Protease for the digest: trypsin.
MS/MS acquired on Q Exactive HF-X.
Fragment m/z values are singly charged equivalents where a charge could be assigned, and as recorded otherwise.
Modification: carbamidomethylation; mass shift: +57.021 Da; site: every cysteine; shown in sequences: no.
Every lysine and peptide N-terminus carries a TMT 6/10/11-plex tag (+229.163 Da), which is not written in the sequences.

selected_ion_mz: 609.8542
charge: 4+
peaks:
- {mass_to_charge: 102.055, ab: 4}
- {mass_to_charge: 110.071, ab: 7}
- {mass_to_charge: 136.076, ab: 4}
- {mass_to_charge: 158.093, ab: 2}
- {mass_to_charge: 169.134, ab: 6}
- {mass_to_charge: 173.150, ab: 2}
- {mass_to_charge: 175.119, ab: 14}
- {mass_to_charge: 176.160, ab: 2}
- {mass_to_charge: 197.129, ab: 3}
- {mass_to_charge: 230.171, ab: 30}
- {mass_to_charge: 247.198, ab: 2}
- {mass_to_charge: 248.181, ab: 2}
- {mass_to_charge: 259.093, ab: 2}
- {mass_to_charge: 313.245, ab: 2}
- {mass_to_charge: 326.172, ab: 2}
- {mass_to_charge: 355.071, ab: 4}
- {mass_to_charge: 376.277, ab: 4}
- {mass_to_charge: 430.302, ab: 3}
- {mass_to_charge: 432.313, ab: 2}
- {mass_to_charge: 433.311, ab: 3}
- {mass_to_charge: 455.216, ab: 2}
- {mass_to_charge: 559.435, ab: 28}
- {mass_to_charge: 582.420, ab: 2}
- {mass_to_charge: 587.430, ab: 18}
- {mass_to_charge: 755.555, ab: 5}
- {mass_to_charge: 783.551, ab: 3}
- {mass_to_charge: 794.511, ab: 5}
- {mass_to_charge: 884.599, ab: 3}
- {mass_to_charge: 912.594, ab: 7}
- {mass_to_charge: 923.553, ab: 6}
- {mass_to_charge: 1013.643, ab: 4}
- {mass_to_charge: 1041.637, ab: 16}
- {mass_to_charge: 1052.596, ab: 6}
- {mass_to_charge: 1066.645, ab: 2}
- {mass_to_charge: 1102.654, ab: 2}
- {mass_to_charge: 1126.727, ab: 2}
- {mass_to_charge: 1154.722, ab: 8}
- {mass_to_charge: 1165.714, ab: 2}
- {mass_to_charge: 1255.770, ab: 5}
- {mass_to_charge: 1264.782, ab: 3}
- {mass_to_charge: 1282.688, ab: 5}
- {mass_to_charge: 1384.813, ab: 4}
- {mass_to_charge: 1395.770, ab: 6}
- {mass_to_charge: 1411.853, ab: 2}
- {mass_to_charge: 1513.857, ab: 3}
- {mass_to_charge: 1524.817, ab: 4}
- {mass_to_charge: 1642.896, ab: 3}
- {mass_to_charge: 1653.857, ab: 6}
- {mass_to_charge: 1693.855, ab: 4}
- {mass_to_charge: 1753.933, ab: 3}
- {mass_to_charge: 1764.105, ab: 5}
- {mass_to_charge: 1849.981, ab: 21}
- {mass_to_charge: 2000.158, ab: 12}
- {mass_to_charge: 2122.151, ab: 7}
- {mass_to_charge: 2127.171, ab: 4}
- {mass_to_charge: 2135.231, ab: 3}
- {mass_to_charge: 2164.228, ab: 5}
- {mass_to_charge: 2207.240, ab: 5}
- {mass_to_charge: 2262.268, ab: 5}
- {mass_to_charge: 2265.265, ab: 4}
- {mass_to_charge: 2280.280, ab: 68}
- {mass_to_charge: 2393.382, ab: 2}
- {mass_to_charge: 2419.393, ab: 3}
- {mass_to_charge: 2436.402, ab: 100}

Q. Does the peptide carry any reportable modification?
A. No reportable modification.

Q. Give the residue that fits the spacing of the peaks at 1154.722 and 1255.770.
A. Measured gap 101.048 versus residue mass 101.048: a match to threonine (T).

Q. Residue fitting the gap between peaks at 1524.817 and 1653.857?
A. The step is 129.040; glutamate (E) has residue mass 129.043 and matches it.

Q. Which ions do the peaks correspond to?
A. 175.119 y1 +R, 794.511 y4 +KYV, 923.553 y5 +E, 1052.596 y6 +E, 1282.688 y8 +TE, 1395.770 y9 +L, 1524.817 y10 +E, 1653.857 y11 +E, 1849.981 y13 +PV, 587.430 b1 +K, 783.551 b3 +PV, 912.594 b4 +E, 1041.637 b5 +E, 1154.722 b6 +L, 1255.770 b7 +T, 1384.813 b8 +E, 1513.857 b9 +E, 1642.896 b10 +E, 2000.158 b11 +K, 158.093 y1-NH3, 559.435 a1, 755.555 a3, 884.599 a4, 1013.643 a5, 1126.727 a6, 2436.402 precursor, 326.172 int(PVE), 455.216 int(PVEE), 102.055 E immonium, 136.076 Y immonium, 230.171 intact tag

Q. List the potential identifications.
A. KPVEELTEEEKYVR, probability 99%

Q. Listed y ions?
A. y1, y4, y5, y6, y8, y9, y10, y11 and y13.